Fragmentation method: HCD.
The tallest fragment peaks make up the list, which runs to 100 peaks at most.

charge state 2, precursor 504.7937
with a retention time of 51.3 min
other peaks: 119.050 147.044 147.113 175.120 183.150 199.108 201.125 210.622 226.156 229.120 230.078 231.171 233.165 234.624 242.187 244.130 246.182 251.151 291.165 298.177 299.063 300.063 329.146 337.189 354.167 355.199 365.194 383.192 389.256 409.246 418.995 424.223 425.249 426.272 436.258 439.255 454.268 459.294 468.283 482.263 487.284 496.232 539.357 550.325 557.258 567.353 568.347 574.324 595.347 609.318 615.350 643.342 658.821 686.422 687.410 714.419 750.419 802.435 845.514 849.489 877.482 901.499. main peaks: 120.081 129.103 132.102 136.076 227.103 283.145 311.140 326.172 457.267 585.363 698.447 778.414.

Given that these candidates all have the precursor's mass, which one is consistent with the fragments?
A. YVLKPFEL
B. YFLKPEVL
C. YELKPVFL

B fits best.

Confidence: 99%
Interpreted peaks: 120.081 Imm-F | 132.102 y1 | 136.076 Imm-Y | 199.108 internal-PE-CO | 201.125 internal-EV-CO | 226.156 internal-KP | 227.103 internal-PE | 229.120 internal-EV | 231.171 y2 | 242.187 internal-LK | 283.145 a2 | 311.140 b2 | 326.172 internal-PEV | 337.189 internal-KPE-H2O | 355.199 internal-KPE | 389.256 internal-FLK | 424.223 b3 | 439.255 y4-H2O | 454.268 internal-KPEV | 457.267 y4 | 468.283 internal-LKPE | 567.353 y5-H2O | 585.363 y5 | 698.447 y6 | 750.419 a6 | 778.414 b6 | 845.514 y7 | 849.489 a7 | 877.482 b7